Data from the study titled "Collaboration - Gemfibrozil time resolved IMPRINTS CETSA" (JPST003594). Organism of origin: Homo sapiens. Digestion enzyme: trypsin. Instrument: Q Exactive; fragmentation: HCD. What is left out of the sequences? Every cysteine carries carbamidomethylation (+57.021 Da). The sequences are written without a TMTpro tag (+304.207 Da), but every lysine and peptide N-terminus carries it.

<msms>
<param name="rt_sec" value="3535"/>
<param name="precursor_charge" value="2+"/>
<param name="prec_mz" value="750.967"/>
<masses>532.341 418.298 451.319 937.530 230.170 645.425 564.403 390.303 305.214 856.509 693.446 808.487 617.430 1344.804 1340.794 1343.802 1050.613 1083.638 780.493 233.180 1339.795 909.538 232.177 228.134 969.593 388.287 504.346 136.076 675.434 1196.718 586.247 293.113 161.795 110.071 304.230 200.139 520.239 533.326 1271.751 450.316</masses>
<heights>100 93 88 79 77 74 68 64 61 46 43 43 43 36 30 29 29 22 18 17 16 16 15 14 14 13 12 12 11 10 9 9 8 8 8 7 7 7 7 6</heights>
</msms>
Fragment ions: 451.319 is y1 +K | 564.403 is y2 +L | 693.446 is y3 +E | 856.509 is y4 +Y | 969.593 is y5 +L | 1083.638 is y6 +N | 418.298 is b1 +L | 532.341 is b2 +N | 645.425 is b3 +L | 808.487 is b4 +Y | 937.530 is b5 +E | 1050.613 is b6 +L | 675.434 is y3-H2O | 390.303 is a1 | 504.346 is a2 | 617.430 is a3 | 780.493 is a4 | 909.538 is a5 | 200.139 is internal NL-CO | 228.134 is internal NL | 293.113 is internal YE | 520.239 is internal NLYE | 136.076 is imm Y | 305.214 is tag ion
Top candidate: LNLYELK
Certainty: 99%
Molecular formula: C58[13C]14H119N11[15N]4O18 | Calculated mass: 1499.9209 Da | Share of listed intensity explained: 77% | Bond coverage: 6 of 6 | Organism: Homo sapiens | Neutral mass: 1499.919 Da